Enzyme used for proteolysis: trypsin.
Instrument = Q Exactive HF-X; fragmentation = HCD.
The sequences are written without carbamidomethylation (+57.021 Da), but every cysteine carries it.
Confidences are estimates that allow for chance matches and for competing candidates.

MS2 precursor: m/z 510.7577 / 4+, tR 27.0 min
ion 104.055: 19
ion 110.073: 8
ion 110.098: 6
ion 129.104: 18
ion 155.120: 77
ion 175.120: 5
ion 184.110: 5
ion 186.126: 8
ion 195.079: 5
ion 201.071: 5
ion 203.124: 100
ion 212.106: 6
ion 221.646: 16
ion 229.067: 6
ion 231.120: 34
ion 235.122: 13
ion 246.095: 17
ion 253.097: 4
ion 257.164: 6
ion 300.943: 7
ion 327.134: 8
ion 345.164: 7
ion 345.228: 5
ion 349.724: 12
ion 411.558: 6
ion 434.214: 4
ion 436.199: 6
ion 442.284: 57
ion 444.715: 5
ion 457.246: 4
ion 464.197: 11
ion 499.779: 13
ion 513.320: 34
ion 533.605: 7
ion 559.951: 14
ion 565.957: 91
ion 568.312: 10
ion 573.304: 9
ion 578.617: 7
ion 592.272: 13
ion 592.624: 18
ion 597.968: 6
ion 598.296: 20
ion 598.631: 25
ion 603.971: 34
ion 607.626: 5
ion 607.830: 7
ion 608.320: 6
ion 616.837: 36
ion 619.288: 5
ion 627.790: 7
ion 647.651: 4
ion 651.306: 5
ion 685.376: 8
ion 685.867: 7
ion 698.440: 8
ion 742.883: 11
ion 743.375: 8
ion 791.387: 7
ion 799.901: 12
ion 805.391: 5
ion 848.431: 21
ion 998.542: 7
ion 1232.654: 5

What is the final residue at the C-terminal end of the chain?
Arginine [R].

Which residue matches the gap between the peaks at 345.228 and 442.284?
gap=97.056; residue=proline (P); residue mass=97.053

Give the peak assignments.
y1 175.120 | y3 345.228 | y4 442.284 | y4(2+) 221.646 | y5 513.320 | y5(2+) 257.164 | y7 698.440 | y7(2+) 349.724 | y11 998.542 | y11(2+) 499.779 | y12(2+) 568.312 | y13 1232.654 | y13(2+) 616.837 | y13(3+) 411.558 | y14(2+) 685.376 | y14(3+) 457.246 | y15(2+) 742.883 | y16(2+) 799.901 | y16(3+) 533.605 | y17(2+) 848.431 | y17(3+) 565.957 | y18(3+) 603.971 | y19(3+) 647.651 | b2 231.120 | b3 345.164 | y13-H2O(2+) 607.830 | y13-NH3(2+) 608.320 | y16-NH3(2+) 791.387 | a2 203.124 | internal NP-CO 184.110 | internal GK 186.126 | internal NP 212.106 | internal HP 235.122 | internal MN 246.095 | internal DH 253.097 | internal PND 327.134 | internal PNDH 464.197 | imm M 104.055 | imm H 110.073

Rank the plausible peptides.
VMNPNDHPHGGGEGKAPIGR
Reliability: high

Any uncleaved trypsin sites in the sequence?
The peptide has 1, after K15.

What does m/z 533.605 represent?
You are looking at y16(3+) at m/z 533.605, which corresponds to the last 16 residues (NDHPHGGGEGKAPIGR), charge 3+.